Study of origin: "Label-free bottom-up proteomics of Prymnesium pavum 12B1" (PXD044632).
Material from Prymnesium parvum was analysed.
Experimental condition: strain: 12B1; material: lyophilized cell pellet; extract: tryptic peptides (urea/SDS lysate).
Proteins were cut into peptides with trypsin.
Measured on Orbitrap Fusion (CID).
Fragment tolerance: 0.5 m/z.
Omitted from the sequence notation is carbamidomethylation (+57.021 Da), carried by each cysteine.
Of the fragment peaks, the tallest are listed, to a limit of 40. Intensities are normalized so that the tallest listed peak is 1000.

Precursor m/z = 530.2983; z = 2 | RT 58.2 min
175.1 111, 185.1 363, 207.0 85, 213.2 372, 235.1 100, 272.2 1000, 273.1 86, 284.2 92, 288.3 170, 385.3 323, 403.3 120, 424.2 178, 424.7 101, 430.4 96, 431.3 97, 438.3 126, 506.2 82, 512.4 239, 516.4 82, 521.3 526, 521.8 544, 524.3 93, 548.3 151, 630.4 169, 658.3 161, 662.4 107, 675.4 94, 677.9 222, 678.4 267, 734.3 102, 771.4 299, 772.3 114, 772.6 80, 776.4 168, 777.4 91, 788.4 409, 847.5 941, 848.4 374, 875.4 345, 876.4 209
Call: VLANNYIPR
Estimated probability: 99%
Elemental formula: C48H78N14O13; Error: -4.9 ppm; Explained intensity: 66%; Backbone bonds with an ion: 7 of 8; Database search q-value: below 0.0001
Fragment assignments: 175.1 = y1, 272.2 = y2, 385.3 = y3, 548.3 = y4, 662.4 = y5, 776.4 = y6, 847.5 = y7, 424.2 = y7++, 213.2 = b2, 284.2 = b3, 512.4 = b5, 675.4 = b6, 788.4 = b7, 658.3 = b6-NH3, 771.4 = b7-NH3, 185.1 = a2, 521.3 = p-H2O++, 772.3 = b7-NH3 M+1, 777.4 = y6 M+1, 848.4 = y7 M+1